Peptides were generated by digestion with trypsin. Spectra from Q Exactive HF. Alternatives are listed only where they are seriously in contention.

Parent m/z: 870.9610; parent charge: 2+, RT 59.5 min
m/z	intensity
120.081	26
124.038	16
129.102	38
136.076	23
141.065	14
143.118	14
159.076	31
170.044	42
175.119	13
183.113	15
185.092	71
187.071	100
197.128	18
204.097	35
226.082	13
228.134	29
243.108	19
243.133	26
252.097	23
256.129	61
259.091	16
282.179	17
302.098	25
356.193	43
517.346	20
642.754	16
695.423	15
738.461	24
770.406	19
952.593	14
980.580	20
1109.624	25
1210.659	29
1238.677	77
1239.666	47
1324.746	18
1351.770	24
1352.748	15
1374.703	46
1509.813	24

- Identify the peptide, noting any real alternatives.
  LNQILRIEEELGENA (prob. 99%)

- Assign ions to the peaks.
  187.071  y2-NH3
204.097  y2
228.134  b2
356.193  b3
738.461  b6
952.593  a8
980.580  b8
1109.624  b9
1238.677  b10
1351.770  b11